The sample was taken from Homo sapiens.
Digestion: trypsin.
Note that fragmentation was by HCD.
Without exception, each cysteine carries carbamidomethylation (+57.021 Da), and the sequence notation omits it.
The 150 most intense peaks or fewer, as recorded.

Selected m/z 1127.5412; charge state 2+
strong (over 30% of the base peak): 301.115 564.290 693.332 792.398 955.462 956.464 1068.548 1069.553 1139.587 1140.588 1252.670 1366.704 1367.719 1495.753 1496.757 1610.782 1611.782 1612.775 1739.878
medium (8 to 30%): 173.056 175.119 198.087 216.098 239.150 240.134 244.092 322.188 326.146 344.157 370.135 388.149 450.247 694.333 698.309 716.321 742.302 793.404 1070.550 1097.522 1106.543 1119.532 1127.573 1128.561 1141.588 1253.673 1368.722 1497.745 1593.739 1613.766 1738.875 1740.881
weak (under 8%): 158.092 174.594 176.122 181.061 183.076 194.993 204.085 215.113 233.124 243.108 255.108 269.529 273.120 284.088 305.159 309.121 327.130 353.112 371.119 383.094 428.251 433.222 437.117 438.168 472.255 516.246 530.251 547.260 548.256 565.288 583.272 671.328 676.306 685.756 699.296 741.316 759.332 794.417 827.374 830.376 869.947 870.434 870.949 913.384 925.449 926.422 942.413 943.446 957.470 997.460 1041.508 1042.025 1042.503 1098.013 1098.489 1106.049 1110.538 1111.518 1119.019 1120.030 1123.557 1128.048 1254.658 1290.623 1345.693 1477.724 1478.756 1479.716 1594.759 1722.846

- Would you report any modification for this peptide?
  Yes, list carbamylation on the N-terminus.

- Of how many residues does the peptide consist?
  Number of residues: 19.

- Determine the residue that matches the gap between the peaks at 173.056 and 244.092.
  It works out to 71.036, which fits alanine (A) (residue mass 71.037).

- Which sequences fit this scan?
  (+43.01)-EAGSQKDENLALYVENQFR - 0.99

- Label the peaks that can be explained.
  y1 175.119, y2 322.188, y3 450.247, y4 564.290, y5 693.332, y6 792.398, y7 955.462, y8 1068.548, y9 1139.587, y10 1252.670, y11 1366.704, y12 1495.753, y13 1610.782, y14 1738.875, y14^2 869.947, y18^2 1041.508, b1 173.056, b2 244.092, b3 301.115, b4 388.149, b7 759.332, y1-NH3 158.092, y2-NH3 305.159, y3-NH3 433.222, y4-NH3 547.260, y5-NH3 676.306, y15-NH3^2 925.449, b4-H2O 370.135, b7-H2O 741.316, b7-NH3 742.302, a2 216.098, a3 273.120, p-NH3^2 1119.019, int. NQ-CO 215.113, int. NQ 243.108, int. AGSQ 344.157, y1 M+1 176.122, y4 M+1 565.288, y5 M+1 694.333, y6 M+1 793.404, y7 M+1 956.464, y7 M+2 957.470, y8 M+1 1069.553, y8 M+2 1070.550, y9 M+1 1140.588, y9 M+2 1141.588, y10 M+1 1253.673, y11 M+1 1367.719, y11 M+2 1368.722, y12 M+1 1496.757, y13 M+1 1611.782, y13 M+2 1612.775, y13 M+3 1613.766, y14 M+1 1739.878, y14 M+2 1740.881

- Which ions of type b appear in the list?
  b1, b2, b3, b4 and b7.

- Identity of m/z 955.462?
  Ion: y7. m/z: 955.462. Corresponds to the last 7 residues (YVENQFR), charge 1+.

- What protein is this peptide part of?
  Transferrin receptor protein 1 (TFRC, P02786), residues 156 to 174.